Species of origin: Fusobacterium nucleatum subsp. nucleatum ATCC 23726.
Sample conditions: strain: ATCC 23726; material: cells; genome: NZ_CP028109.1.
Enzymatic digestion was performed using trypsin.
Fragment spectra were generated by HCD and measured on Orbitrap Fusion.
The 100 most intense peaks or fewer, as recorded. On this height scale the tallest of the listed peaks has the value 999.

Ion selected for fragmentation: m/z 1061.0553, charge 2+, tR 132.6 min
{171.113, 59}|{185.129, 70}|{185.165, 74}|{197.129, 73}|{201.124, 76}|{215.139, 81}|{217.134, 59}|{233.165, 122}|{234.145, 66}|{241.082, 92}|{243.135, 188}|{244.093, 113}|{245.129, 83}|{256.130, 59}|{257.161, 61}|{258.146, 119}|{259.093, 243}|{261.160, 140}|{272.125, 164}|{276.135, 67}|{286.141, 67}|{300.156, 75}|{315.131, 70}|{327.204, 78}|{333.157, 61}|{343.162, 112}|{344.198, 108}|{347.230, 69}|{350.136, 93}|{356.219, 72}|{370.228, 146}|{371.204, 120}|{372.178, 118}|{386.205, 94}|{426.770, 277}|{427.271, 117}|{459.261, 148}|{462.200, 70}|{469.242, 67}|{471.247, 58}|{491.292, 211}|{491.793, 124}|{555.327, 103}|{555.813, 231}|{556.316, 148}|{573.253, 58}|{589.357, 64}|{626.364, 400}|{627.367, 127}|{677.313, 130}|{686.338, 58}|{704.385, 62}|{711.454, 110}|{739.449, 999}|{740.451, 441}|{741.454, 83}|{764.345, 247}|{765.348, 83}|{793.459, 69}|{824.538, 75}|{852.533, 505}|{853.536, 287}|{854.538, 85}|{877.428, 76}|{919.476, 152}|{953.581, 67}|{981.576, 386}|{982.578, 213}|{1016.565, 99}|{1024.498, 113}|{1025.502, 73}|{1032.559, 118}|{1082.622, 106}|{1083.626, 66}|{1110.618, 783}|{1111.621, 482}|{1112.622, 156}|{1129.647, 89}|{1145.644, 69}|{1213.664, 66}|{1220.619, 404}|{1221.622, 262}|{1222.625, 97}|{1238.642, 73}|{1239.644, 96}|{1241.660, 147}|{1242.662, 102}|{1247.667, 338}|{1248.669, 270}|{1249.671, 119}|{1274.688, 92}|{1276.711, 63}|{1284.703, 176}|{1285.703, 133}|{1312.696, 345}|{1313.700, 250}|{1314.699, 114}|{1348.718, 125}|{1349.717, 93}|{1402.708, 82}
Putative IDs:
#1 GDVAYDLLEILSQDELLSK, probability 0.45
#2 GDVAYDILEILSQDELLSK, probability 0.45
Neutral mass: 2120.096 Da
Fragment assignments, assuming the first: {"272.125": "b3", "919.476": "y8", "1032.559": "y9", "343.162": "b4", "1274.688": "y11", "1145.644": "y10", "347.230": "y3", "234.145": "y2", "589.357": "y5", "704.385": "y6"}